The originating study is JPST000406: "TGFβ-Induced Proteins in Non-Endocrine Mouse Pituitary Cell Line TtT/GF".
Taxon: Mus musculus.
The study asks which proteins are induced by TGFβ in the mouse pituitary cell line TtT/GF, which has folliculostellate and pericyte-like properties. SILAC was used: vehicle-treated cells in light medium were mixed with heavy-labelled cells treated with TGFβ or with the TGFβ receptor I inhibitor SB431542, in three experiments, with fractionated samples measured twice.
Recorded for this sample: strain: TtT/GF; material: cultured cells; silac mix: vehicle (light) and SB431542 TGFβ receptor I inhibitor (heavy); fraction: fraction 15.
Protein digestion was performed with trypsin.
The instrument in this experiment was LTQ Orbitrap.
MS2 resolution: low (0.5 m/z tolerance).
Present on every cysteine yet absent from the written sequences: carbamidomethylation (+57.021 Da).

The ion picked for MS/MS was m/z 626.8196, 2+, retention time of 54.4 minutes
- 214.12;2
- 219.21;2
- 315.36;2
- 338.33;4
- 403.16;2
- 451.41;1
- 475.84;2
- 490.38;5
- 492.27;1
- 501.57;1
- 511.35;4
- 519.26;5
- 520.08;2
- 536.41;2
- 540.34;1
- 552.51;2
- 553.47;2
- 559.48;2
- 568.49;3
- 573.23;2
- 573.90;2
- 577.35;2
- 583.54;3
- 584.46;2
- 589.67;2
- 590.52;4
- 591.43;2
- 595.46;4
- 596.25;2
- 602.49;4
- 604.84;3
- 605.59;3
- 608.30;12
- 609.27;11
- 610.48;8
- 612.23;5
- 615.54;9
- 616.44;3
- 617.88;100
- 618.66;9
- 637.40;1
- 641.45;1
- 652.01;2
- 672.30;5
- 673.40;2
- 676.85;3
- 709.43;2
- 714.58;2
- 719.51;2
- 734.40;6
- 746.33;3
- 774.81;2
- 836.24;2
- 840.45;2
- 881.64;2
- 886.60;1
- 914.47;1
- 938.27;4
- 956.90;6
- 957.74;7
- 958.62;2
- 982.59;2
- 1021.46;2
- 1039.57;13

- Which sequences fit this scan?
  VNTGFLMSSYK[Label:13C(6)] - 0.99

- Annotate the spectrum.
  parent-H2O++ = 617.88; y9 = 1039.57; y6 = 734.40; y4 = 490.38; b5 = 519.26; b7-NH3 = 746.33; b5 13C = 520.08; y3 = 403.16

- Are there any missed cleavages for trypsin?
  No.

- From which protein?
  Arpin (Arpin, Q9D0A3), residues 91 to 101.

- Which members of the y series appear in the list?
  y3, y4, y6 and y9.